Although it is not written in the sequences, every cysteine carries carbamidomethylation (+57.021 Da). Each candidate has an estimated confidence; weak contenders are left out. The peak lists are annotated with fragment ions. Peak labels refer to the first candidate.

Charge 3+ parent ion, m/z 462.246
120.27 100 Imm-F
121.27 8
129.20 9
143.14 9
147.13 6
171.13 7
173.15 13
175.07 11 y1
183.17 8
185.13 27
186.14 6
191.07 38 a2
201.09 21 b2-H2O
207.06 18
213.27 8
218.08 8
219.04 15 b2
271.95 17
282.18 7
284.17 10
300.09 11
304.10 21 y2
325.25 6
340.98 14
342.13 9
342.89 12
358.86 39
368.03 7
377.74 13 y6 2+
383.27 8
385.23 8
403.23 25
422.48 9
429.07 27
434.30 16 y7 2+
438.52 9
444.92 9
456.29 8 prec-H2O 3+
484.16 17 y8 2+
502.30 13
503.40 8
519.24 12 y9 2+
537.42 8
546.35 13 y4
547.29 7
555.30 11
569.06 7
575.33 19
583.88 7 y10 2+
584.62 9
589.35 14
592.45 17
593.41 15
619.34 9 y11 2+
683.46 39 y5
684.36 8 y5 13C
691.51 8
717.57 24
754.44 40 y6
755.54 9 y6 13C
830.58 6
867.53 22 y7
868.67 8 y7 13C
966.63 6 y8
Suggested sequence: FAEAVLAHLEER [high]
Modifications: none | Molecular formula: C62H97N17O19 | Intensity explained: 45% | Observed mass: 1383.716 Da

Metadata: The sample comes from Methylorubrum extorquens PA1. Recorded for this sample: strain: PA1; material: bacterial cells. Protein digestion was performed with trypsin. The spectra come from Orbitrap Fusion, and fragmentation was by HCD. The fragment scans are low resolution (about ±0.5 m/z).